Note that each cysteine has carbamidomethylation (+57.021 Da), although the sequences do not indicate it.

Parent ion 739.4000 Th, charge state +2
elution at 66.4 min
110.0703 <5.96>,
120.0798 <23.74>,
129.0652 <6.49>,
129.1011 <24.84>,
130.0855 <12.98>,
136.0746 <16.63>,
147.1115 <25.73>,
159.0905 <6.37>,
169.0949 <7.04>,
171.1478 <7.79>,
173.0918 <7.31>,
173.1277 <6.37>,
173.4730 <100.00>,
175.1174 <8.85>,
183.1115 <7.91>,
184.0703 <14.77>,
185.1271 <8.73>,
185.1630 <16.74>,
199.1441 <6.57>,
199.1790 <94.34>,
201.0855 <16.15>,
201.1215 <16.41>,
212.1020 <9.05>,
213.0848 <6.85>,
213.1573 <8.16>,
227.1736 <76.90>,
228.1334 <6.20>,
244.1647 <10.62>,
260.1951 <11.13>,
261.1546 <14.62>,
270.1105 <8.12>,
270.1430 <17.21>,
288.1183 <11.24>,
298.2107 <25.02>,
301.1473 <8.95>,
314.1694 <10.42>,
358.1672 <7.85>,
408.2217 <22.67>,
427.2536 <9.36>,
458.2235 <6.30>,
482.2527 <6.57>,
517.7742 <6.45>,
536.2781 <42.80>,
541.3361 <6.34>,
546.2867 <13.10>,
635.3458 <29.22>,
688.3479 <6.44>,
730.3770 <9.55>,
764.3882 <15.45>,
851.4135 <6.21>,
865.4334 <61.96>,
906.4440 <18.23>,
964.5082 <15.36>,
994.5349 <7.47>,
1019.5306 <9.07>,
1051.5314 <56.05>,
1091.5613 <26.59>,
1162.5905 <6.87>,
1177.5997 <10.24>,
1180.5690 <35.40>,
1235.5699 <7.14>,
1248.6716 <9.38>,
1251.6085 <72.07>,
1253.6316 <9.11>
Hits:
#1 LLAESVTEVGAFNK 0.99
PTMs: none
Monoisotopic mass: 1476.7824 Da
Mass error: +2.1 ppm
Protein: Cytoplasmic dynein 1 heavy chain 1 (ROHU_035598, A0A498LJD8)
Position in protein: 1703-1716
Matched peaks:
mz,ion
120.0798,immonium F
129.0652,int GA
129.1011,y1-H2O
130.0855,y1-NH3
147.1115,y1
173.0918,int AE-CO
173.1277,int VT-CO
183.1115,int VT-H2O
185.1271,int LA
199.1790,a2
201.0855,int AE
201.1215,int VT
227.1736,b2
228.1334,int VGA
261.1546,y2
288.1183,int AES
298.2107,b3
314.1694,int LAE
408.2217,y3
427.2536,b4
536.2781,y5
635.3458,y6
764.3882,y7
865.4334,y8
964.5082,y9
1051.5314,y10
1180.5690,y11
1251.6085,y12

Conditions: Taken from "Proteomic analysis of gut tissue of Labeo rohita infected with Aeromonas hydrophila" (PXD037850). Taxonomy: Labeo rohita. The sample: material: intestine tissue; treatment: vehicle (PBS injection); time: 48 hours post infection. Protease: trypsin. The instrument was Orbitrap Fusion, and the fragmentation method was HCD.